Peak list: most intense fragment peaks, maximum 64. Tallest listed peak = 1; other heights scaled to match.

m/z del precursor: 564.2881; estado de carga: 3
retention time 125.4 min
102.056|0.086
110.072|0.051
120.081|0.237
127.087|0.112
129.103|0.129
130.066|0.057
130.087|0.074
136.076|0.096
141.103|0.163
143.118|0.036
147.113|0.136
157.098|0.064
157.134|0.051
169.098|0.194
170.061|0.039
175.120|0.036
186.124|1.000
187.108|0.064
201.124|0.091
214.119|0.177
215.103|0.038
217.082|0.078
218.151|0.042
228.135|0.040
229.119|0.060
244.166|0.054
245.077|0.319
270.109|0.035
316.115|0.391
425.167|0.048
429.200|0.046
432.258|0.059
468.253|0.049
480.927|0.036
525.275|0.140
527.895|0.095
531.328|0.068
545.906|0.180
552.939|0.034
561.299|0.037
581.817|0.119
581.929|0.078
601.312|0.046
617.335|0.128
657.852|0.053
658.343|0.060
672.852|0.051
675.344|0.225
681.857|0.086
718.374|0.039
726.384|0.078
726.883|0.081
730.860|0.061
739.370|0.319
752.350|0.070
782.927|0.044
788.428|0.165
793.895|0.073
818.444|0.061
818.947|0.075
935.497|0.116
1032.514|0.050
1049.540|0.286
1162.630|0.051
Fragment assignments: y1 147.11; y3 432.26; y4 561.30; y5 675.34; y6 788.43; y7 935.50; y7 2+ 468.25; y8 1049.54; y8 2+ 525.28; y9 1162.63; y9 2+ 581.82; y10 2+ 617.34; y11 2+ 681.86; y12 2+ 739.37; b2 214.12; y1-H2O 129.10; y1-NH3 130.09; y8-NH3 1032.51; y11-H2O 2+ 672.85; y12-NH3 2+ 730.86; a2 186.12; internal VD-CO 187.11; internal VD 215.10; internal DE-CO 217.08; internal IN 228.14; internal DE 245.08; internal DEA 316.12; internal DEAI 429.20; imm E 102.06; imm F 120.08
Best hit: NVDEAINFINEREK
ID confidence: 99%
Modifications: none
Error: +6.1 ppm
Explained intensity: 66%
Protein: Aldehyde dehydrogenase family 3 member A2 (ALDH3A2, P51648)
Residues whose order the peaks leave open: N1-V2, R12-E13

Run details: The sample derives from Homo sapiens. Conditions of this sample: material: colorectal tissue, microdissected cells (FFPE); clinical group: normal mucosa. Digestion of the proteins employed trypsin. How were the ions fragmented? By HCD.